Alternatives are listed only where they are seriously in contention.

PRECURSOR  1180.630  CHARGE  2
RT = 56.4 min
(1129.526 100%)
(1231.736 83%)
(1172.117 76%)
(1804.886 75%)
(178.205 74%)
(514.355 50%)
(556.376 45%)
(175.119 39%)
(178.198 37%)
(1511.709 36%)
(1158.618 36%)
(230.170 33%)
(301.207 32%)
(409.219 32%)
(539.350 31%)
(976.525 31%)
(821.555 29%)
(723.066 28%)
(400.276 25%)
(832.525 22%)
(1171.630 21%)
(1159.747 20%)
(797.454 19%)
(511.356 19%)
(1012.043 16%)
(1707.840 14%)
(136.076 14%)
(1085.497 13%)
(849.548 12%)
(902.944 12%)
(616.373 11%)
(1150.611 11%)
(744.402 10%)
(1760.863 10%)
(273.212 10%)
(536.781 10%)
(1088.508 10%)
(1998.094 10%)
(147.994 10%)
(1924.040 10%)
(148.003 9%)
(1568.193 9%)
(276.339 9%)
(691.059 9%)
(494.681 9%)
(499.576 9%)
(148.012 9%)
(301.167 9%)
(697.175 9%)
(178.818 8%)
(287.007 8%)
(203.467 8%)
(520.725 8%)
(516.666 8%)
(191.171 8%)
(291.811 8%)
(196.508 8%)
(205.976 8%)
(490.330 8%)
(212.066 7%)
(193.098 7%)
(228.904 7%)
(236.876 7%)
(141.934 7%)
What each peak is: 1129.526 is y9 | 1231.736 is b10 | 1172.117 is precursor-NH3^2+ | 1804.886 is y16 | 556.376 is b3 | 175.119 is y1 | 1511.709 is y13 | 230.170 is tag ion | 301.207 is b1 | 409.219 is y3 | 539.350 is b3-NH3 | 976.525 is b16^2+ | 821.555 is a6 | 400.276 is b2 | 832.525 is b6-NH3 | 1171.630 is precursor-H2O^2+ | 797.454 is b13^2+ | 1012.043 is b17^2+ | 1707.840 is y15 | 136.076 is immonium Y | 849.548 is b6 | 902.944 is y16^2+ | 616.373 is b10^2+ | 273.212 is a1
ID: (tmt)-AVRPPVPAVDFTNTQEAYR
Probability: 99%
Elemental formula: C103[13C]4H167N28[15N]O31 | Cleavages seen: 10 of 18 | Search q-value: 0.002 | Protein match: Proline dehydrogenase 1, mitochondrial (Prodh, Q9WU79) | Position in protein: 44-62 | Species: Mus musculus

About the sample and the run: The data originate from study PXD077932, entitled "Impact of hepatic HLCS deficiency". The biological source of the sample is Mus musculus. Sample conditions: run type: fraction series; material: liver; genotype: Hlcs floxed; time: 24 h fasted; tmt mix: eGFP-injected control and iCre-injected Hlcs liver knockout; fraction: 4. The proteins were cleaved with trypsin. The mass spectrometer used was Orbitrap Fusion Lumos, with HCD as the fragmentation method.